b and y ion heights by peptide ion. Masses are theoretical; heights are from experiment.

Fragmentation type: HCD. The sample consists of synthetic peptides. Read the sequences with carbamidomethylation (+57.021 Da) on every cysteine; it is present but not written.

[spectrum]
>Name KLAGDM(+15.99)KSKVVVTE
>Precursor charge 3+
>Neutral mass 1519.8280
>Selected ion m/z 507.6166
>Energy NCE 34
m/z (Th)	Rel. Int.	ion
148.060	85.0	y1
242.186	9.0	b2
249.108	100.0	y2
313.223	4.0	b3
348.177	3.0	y3
445.271	2.0	y8(2+)
447.245	2.0	y4
485.272	17.0	b5
488.268	4.0	b9(2+)
518.789	6.0	y9(2+)
537.802	10.0	b10(2+)
587.337	16.0	b11(2+)
632.307	2.0	b6
636.871	15.0	b12(2+)
640.332	4.0	y12(2+)
687.395	5.0	b13(2+)
696.874	2.0	y13(2+)
761.440	2.0	y7

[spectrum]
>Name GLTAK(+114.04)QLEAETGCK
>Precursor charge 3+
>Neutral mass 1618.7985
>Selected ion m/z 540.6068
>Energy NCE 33
m/z (Th)	Rel. Int.	ion
147.113	12.0	y1
171.113	28.0	b2
272.160	9.0	b3
307.143	19.0	y2
343.198	4.0	b4
364.165	34.0	y3
465.213	66.0	y4
585.336	5.0	b5
594.255	41.0	y5
639.311	29.0	y10(2+)
665.292	100.0	y6
674.830	6.0	y11(2+)
713.394	11.0	b6
725.354	8.0	y12(2+)
794.335	71.0	y7
826.478	3.0	b7
907.419	50.0	y8
1035.478	30.0	y9
1277.615	4.0	y10

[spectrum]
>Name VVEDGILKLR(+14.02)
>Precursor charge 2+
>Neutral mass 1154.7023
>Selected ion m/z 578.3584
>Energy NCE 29
m/z (Th)	Rel. Int.	ion
189.135	7.0	y1
199.144	38.0	b2
302.219	6.0	y2
328.187	5.0	b3
357.255	12.0	y6(2+)
414.769	12.0	y7(2+)
430.314	11.0	y3
443.214	6.0	b4
479.290	54.0	y8(2+)
500.235	4.0	b5
528.824	46.0	y9(2+)
543.398	27.0	y4
613.319	2.0	b6
656.482	5.0	y5
713.503	30.0	y6
828.530	36.0	y7
957.573	100.0	y8
967.582	2.0	b9
1056.641	6.0	y9

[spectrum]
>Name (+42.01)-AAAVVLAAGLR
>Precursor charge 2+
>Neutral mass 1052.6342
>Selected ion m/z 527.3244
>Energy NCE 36
m/z (Th)	Rel. Int.	ion
175.119	9.0	y1
185.092	61.0	b2
256.129	100.0	b3
288.203	3.0	y2
345.224	14.0	y3
355.198	54.0	b4
416.262	22.0	y4
454.266	22.0	b5
487.299	42.0	y5
567.350	5.0	b6
600.383	55.0	y6
638.387	2.0	b7
699.451	89.0	y7
798.520	35.0	y8
869.557	6.0	y9
940.594	1.0	y10

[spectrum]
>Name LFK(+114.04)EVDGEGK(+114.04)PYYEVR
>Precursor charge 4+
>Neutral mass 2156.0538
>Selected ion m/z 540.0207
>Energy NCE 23
m/z (Th)	Rel. Int.	ion
175.119	5.0	y1
252.152	2.0	b3(2+)
261.160	28.0	b2
274.187	20.0	y2
283.650	14.0	y4(2+)
316.674	8.0	b4(2+)
366.208	14.0	b5(2+)
403.230	46.0	y3
413.708	76.0	y6(2+)
418.875	2.0	y9(3+)
423.721	31.0	b6(2+)
437.882	8.0	y10(3+)
444.558	9.0	b10(3+)
452.232	4.0	b7(2+)
476.225	8.0	y11(3+)
476.909	5.0	b11(3+)
509.248	5.0	y12(3+)
516.753	10.0	b8(2+)
531.263	16.0	b12(3+)
534.777	11.0	y7(2+)
552.262	1.0	y13(3+)
563.288	49.0	y8(2+)
566.293	71.0	y4
585.618	2.0	b13(3+)
627.809	9.0	y9(2+)
632.340	25.0	b4
632.974	64.0	y14(3+)
656.320	59.0	y10(2+)
666.333	21.0	b10(2+)
681.997	44.0	y15(3+)
713.833	63.0	y11(2+)
729.357	17.0	y5
731.409	18.0	b5
763.368	6.0	y12(2+)
796.391	12.0	b12(2+)
826.409	100.0	y6
827.889	2.0	y13(2+)
846.436	14.0	b6
877.923	2.0	b13(2+)
903.457	4.0	b7
1032.500	2.0	b8
1089.521	2.0	b9

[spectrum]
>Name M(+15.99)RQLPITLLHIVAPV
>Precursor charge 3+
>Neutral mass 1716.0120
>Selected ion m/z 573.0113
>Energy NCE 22
m/z (Th)	Rel. Int.	ion
215.139	39.0	y2
286.176	9.0	y3
321.673	2.0	b5(2+)
428.739	1.0	b7(2+)
545.286	2.0	b4
610.353	5.0	b10(2+)
666.895	9.0	b11(2+)
716.429	27.0	b12(2+)
748.472	2.0	y7
751.947	100.0	b13(2+)

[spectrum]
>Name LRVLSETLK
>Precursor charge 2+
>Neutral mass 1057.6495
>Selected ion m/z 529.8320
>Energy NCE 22
m/z (Th)	Rel. Int.	ion
147.113	58.0	y1
260.197	17.0	y2
361.245	40.0	y3
400.237	10.0	b7(2+)
482.345	9.0	b4
698.420	38.0	b6
789.472	18.0	y7
799.467	47.0	b7
912.551	100.0	b8

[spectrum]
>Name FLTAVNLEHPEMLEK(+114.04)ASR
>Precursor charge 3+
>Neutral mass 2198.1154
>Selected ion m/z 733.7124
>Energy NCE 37
m/z (Th)	Rel. Int.	ion
175.119	9.0	y1
261.160	22.0	b2
333.188	5.0	y3
362.207	5.0	b3
575.326	13.0	y4
587.798	7.0	y9(2+)
656.327	12.0	y10(2+)
704.369	9.0	y5
777.391	2.0	y12(2+)
817.453	7.0	y6
834.412	4.0	y13(2+)
883.946	6.0	y14(2+)
919.465	4.0	y15(2+)
948.493	14.0	y7
969.989	7.0	y16(2+)
1077.536	8.0	y8
1174.589	100.0	y9
1311.647	18.0	y10
1440.690	10.0	y11